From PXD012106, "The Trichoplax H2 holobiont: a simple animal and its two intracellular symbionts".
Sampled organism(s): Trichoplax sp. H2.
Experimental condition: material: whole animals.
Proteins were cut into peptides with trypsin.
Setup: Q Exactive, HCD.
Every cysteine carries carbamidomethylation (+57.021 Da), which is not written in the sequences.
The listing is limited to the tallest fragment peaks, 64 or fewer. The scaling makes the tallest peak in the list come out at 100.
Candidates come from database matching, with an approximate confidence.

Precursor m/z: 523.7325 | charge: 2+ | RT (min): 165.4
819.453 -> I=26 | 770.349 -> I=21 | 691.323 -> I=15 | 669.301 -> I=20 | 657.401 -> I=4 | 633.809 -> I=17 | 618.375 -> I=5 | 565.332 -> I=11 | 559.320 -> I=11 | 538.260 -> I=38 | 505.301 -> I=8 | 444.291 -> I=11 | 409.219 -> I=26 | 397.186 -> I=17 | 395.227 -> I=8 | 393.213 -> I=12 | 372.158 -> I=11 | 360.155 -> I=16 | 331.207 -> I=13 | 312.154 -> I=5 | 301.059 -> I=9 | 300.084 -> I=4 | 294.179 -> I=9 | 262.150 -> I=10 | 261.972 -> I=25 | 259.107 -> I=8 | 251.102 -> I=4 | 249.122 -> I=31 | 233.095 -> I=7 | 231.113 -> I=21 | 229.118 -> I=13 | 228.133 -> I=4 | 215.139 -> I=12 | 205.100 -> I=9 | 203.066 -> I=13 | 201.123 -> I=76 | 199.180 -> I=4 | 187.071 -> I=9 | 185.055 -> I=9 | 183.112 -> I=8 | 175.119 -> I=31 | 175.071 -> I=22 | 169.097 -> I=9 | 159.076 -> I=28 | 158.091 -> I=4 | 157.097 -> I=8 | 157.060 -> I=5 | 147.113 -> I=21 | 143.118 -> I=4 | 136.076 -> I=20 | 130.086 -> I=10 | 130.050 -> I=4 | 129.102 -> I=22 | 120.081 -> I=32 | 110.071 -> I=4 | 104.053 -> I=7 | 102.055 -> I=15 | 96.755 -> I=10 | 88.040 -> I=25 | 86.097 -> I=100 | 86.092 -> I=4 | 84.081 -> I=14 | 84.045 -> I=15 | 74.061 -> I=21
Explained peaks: {"y1 +R": 175.12, "y2 +S": 262.15, "y3 +F": 409.22, "y4 +E": 538.26, "y5 +M": 669.30, "y6 +T": 770.35, "y1-NH3": 158.09, "b2-H2O": 259.11, "b3-H2O": 360.16, "a1": 102.06, "a2": 249.12, "immonium T": 74.06, "immonium E-H2O": 84.05, "immonium M": 104.05, "immonium F": 120.08}
Peptide call: EFTMEFSR
Match probability: 0.99
Not ruled out: none in contention
Theoretical neutral mass: 1045.4539 Da | Precursor mass error: -3.3 ppm | From protein: Calcium-transporting ATPase (TRIADDRAFT_28963, B3S4L8) | Protein positions: 483-490 | Precursor neutral mass: 1045.450 Da | Order not fixed by the main ion series: E1-F2